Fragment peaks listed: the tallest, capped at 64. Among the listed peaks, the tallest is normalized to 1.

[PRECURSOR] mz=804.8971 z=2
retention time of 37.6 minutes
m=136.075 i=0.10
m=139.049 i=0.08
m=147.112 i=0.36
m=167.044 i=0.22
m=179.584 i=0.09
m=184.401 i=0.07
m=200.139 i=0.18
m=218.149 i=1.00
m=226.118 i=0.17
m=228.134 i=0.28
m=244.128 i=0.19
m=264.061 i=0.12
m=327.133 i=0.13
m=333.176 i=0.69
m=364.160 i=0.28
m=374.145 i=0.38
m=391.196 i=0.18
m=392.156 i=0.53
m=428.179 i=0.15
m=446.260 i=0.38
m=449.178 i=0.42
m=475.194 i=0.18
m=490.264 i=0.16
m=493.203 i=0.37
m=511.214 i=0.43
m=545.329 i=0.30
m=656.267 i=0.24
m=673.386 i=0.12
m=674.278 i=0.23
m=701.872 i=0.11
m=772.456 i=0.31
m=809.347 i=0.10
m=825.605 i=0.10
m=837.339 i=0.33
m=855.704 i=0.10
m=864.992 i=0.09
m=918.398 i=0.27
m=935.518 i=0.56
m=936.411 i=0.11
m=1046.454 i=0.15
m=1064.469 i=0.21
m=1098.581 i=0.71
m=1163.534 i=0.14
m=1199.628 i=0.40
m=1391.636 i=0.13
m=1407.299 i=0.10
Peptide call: SGDKTYYVQVIDAK and a sodium ion in place of a proton (+21.982 Da), position not fixed by the fragments 90%
From protein: Chromosome partitioning protein ParA (Fjoh_4571, A5FB50) | Organism: Flavobacterium johnsoniae | Precursor neutral mass: 1607.780 Da
Peak identities: 147.112 y1; 218.149 y2; 333.176 y3; 446.260 y4; 545.329 y5; 673.386 y6; 772.456 y7; 935.518 y8; 1098.581 y9; 1199.628 y10; 511.214 b5; 674.278 b6; 837.339 b7; 936.411 b8; 1064.469 b9; 1163.534 b10; 1391.636 b12; 200.139 y2-H2O; 264.061 b3-H2O; 392.156 b4-H2O; 493.203 b5-H2O; 656.267 b6-H2O; 918.398 b8-H2O; 1046.454 b9-H2O; 809.347 a7; 228.134 internal VQ; 327.133 internal YY; 391.196 internal YVQ; 428.179 internal TYY; 490.264 internal YVQV; 136.075 imm(Y)

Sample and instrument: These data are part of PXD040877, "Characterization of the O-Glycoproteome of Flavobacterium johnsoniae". Sample: Flavobacterium johnsoniae UW101. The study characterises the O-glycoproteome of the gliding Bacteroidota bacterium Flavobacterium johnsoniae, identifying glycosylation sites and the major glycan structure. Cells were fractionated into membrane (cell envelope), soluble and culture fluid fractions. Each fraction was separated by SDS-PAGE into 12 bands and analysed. Recorded for this sample: strain: UW101; extract: SDS-PAGE gel bands, trypsin digest. Digestion of the proteins employed trypsin. The instrument was Orbitrap Fusion Lumos.